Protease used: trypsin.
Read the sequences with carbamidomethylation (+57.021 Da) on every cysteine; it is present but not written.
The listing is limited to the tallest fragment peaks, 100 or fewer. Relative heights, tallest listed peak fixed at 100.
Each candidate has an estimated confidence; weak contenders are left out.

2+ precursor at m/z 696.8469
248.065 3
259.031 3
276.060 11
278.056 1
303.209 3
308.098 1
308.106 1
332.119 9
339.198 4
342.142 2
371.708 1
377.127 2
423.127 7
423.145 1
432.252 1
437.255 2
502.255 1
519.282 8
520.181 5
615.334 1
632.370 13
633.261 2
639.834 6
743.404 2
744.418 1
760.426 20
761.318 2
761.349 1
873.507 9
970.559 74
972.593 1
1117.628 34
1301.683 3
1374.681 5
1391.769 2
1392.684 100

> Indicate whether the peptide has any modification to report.
No, none.

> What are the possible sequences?
  DCFPIQLSEKR, probability 0.99

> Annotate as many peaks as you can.
248.065: a2
276.060: b2
303.209: y2
339.198: PIQ internal
371.708: y6-H2O++
423.127: b3
432.252: y3
437.255: y7++
502.255: y4-NH3
519.282: y4
520.181: b4
615.334: y5-NH3
632.370: y5
633.261: b5
743.404: y6-NH3
760.426: y6
761.318: b6
873.507: y7
970.559: y8
1117.628: y9
1392.684: precursor

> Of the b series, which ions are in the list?
b2, b3, b4, b5 and b6.